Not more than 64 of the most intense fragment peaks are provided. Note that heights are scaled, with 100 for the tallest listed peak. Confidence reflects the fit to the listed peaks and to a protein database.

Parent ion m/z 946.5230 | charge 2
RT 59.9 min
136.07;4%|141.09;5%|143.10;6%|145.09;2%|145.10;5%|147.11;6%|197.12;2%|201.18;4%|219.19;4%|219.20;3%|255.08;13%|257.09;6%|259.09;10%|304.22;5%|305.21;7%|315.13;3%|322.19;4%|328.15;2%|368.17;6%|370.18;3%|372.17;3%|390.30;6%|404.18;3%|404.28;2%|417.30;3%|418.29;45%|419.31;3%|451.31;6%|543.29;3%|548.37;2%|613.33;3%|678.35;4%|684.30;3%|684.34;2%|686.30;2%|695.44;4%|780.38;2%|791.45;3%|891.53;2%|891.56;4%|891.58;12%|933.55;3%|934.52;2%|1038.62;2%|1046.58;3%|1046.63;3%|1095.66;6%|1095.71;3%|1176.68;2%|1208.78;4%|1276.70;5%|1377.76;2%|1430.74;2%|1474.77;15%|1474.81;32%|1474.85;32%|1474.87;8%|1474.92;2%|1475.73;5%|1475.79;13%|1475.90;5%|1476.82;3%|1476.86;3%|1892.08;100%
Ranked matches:
#1 [iTRAQ8plex]-LPTTEIAAIINEFR [90%]
Calculated monoisotopic mass: 1891.0722 Da
Precursor mass error: -21.5 ppm
Intensity explained: 42%
Bond coverage: 6 of 13
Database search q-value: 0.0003
Precursor neutral mass: 1891.031 Da
Order not shown by the fragments: T4-A8, I10-E12, F13-R14
Fragment annotation: 322.19 -> y2, 390.30 -> a1, 418.29 -> b1, 678.35 -> y5, 791.45 -> y6, 1276.70 -> y11, 1377.76 -> y12, 1474.81 -> y13, 1892.08 -> p

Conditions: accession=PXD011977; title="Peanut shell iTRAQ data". Species of origin: Arachis hypogaea. Recorded for this sample: run type: fraction series; material: shell; extract: high-pH reversed-phase peptide fraction; itraq channels: mixed treatment conditions. Digestion of the proteins employed trypsin. Mass spectrometer used: TripleTOF 5600.